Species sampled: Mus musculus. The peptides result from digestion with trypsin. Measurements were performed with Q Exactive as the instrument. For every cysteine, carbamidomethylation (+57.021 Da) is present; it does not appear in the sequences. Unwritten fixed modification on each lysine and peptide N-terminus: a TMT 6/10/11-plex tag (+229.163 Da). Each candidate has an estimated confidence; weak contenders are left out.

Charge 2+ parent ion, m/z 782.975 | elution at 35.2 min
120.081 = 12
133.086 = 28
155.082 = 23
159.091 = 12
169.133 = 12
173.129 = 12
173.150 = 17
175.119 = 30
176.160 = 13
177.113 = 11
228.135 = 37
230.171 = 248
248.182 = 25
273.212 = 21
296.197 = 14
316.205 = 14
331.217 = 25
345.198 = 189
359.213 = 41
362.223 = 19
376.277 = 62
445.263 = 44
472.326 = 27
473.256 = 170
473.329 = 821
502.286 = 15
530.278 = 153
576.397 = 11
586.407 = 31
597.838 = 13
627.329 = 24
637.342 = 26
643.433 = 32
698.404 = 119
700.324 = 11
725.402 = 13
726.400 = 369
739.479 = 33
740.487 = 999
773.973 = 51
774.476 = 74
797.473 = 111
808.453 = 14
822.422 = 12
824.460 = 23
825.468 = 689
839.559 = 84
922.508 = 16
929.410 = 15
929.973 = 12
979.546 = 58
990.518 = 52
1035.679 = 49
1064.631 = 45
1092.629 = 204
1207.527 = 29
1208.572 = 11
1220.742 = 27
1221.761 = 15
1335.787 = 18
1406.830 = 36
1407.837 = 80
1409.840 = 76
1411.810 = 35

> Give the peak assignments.
y(5)	740.49
y(2)	473.33
b(6)	825.47
b(5)	726.40
tag ion	230.17
b(9)	1092.63
b(1)	345.20
b(2)	473.26
b(3)	530.28
a(5)	698.40
a(6)	797.47
y(6)	839.56
precursor-NH3++	774.48
y(1)	376.28
b(8)	979.55
precursor-H2O++	773.97
y(8)	1035.68
a(9)	1064.63
a(2)	445.26
y(4)	643.43
y(3)	586.41
y(10)	1220.74
b(4)	627.33
int GP	155.08
b(7)	922.51
a(3)	502.29
b(6)-NH3	808.45
int PVV	296.20

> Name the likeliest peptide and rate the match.
DQGPVVPGLPK
Estimated probability: 99%

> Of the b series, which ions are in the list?
b1, b2, b3, b4, b5, b6, b7, b8 and b9.

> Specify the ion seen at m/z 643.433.
m/z 643.433 = y(4); the last 4 residues (GLPK), charge 1+.

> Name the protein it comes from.
Microtubule-associated protein 6 (Map6, Q7TSJ2), residues 608 to 618.

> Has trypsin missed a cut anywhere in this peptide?
Missed sites: 0.